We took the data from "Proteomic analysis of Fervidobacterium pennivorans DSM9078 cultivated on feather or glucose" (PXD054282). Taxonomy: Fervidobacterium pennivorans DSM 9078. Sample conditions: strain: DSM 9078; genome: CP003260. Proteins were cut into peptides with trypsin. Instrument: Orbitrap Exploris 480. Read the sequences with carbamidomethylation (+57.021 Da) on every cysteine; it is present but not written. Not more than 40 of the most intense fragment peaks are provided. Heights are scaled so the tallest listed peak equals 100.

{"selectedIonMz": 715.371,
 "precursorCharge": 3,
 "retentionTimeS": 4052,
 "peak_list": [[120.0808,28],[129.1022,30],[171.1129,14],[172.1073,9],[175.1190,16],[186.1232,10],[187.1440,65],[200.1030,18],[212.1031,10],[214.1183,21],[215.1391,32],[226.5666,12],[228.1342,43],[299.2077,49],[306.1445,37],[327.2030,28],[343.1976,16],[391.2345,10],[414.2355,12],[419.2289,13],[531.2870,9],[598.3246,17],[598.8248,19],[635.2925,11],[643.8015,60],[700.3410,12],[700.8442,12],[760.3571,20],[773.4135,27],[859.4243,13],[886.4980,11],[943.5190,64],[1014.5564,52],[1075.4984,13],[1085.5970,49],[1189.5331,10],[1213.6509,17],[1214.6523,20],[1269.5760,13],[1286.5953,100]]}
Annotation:
760.36	y(7)
859.42	y(8) +V
1075.50	y(10) +SE
1189.53	y(11) +N
1286.60	y(12) +P
643.80	y(12)²⁺
700.34	y(13)²⁺ +L
171.11	b(2) +IG
228.13	b(3) +G
327.20	b(4) +V
129.10	y(1)-H2O
1269.58	y(12)-NH3
635.29	y(12)-NH3²⁺
299.21	a(4)
214.12	internal GGV
306.14	internal TGF
419.23	internal LTGF
120.08	Imm-F
700.84	y(13)²⁺ M+1
Ranked matches: {"IGGVLTGFLPNSEVSHNSSTK": "90%"}
Modifications: none
Matched intensity: 52%
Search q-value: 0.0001
Protein match: (E)-4-hydroxy-3-methyl-but-2-enyl pyrophosphate reductase (Ferpe_1885, H9UEJ1)
Residues the ladder does not order: I1-G2, L5-F8, S12-E13, S15-K21
Probable second peptide in the scan: TLQAAGLEIENIR/2 at m/z 714.40, with y(1) 175.12, b(2) 215.14, b(3) 343.20, b(4) 414.24, y(4) 531.29, y(6) 773.41, y(7) 886.50, y(8) 943.52, y(9) 1014.56, y(10) 1085.60, y(11) 1213.65